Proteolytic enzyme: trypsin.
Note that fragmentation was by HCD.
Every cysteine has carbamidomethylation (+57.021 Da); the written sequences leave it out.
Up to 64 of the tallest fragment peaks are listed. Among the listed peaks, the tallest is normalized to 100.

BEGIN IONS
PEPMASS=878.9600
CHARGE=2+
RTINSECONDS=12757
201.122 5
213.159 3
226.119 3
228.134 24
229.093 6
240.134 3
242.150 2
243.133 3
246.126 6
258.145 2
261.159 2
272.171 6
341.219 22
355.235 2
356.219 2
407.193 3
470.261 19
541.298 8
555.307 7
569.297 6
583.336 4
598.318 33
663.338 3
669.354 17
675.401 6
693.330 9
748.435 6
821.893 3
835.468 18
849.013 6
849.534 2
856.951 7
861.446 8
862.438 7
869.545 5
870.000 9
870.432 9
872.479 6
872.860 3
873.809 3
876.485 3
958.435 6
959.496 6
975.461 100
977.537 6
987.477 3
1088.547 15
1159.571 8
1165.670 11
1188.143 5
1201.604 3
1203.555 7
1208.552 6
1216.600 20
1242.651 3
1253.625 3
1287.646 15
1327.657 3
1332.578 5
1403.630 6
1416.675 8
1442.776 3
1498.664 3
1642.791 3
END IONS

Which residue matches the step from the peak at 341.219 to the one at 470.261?
The residue matching the gap of 129.042 is glutamate (E), residue mass 129.043.

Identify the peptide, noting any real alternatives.
[+43.0058]-ALLEAGALPNAPNSYGR (confident)

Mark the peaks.
975.461: y9, 598.318: b6, 228.134: b2, 341.219: b3, 1216.600: y12, 470.261: b4, 669.354: b7, 1088.547: y10, 1287.646: y13, 693.330: y6, 870.432: p-NH3++, 541.298: b5, 1159.571: y11, 1416.675: y14, 958.435: y9-NH3, 243.133: internal LE, 356.219: internal LLE, 242.150: internal GAL

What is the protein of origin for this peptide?
Cyclin-dependent kinase inhibitor 2A (CDKN2A, P42771), residues 30 to 46.